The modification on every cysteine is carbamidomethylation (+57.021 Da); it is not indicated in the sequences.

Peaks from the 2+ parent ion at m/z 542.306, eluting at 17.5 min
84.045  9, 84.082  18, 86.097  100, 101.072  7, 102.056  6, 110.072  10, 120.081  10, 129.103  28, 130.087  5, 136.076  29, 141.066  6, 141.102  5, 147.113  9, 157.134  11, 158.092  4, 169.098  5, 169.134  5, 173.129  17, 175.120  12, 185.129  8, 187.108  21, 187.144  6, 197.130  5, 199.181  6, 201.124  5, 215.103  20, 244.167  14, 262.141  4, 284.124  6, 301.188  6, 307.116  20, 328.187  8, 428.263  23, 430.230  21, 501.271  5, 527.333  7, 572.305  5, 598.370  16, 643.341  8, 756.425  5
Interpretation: DVILAAAPADK
Reliability: 0.99
Close rivals: none found
Monoisotopic mass: 1082.5972 Da
Explained intensity: 56%
Backbone bonds with an ion: 8 of 10
Taxon: Nitrospira moscoviensis
Peptide ends: one end was not made by the enzyme
Residues the ladder does not order: D1-V2, P8-A9
Fragment annotation: y1 +K 147.113, y2 +D 262.141, y4 +PA 430.230, y5 +A 501.271, y6 +A 572.305, y7 +A 643.341, y8 +L 756.425, b2 +DV 215.103, b3 +I 328.187, y1-H2O 129.103, y1-NH3 130.087, a2 187.108, AP-CO internal 141.102, LA-CO internal 157.134, AP internal 169.098, LA internal 185.129, PAD internal 284.124, Imm-K-NH3 84.082, Imm-L/I 86.097

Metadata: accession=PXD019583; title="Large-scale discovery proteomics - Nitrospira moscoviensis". The sample was sourced from Nitrospira moscoviensis. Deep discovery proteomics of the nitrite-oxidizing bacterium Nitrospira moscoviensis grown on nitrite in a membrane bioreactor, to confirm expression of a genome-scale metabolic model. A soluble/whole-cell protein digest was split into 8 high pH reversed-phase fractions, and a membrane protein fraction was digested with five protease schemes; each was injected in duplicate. The sample: strain: M-1; genome: NZ_CP011801.1; material: cells; medium: NOB mineral salts medium with nitrite; setting: membrane bioreactor, steady state; extract: membrane protein fraction (DDM solubilised). Proteolysis was carried out with trypsin. Analysis was carried out on Q Exactive.